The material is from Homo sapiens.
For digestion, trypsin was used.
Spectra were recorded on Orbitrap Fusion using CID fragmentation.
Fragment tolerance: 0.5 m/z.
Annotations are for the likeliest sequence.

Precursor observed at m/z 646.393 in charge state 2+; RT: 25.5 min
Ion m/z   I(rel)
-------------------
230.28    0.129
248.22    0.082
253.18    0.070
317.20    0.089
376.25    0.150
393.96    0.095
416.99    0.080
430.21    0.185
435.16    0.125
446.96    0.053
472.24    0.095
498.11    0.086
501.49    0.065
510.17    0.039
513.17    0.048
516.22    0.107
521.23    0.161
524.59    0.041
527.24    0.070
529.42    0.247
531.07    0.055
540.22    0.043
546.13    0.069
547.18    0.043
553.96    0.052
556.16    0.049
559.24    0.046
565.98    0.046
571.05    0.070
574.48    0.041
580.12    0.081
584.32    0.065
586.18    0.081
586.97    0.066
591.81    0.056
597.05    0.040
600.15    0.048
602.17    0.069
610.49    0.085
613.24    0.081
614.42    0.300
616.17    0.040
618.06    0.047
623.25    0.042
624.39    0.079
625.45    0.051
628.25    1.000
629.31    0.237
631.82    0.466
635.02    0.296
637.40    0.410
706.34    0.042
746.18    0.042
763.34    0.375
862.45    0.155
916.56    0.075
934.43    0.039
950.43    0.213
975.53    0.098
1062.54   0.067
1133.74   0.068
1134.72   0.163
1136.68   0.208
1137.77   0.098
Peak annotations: 376.25 y1+ +K[TMT6plex], 706.34 y3+ +C[Carbamidomethyl]K[Acetyl], 763.34 y4+ +G, 862.45 y5+ +V, 975.53 y6+ +L, 317.20 b1+ +[TMT6plex]-S, 430.21 b2+ +L, 529.42 b3+ +V, 586.18 b4+ +G, 916.56 b6+ +C[Carbamidomethyl]K[Acetyl], 637.40 precursor-H2O++
Likeliest peptide: [TMT6plex]-SLVGC[Carbamidomethyl]K[Acetyl]K[TMT6plex] (99%)
PTMs: a TMT 6/10/11-plex tag on the N-terminus, carbamidomethylation on C5, acetylation on K6 and a TMT 6/10/11-plex tag on K7
Cleavages seen: 5 of 6
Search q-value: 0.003
Taxon: Homo sapiens
Neutral mass: 1290.771 Da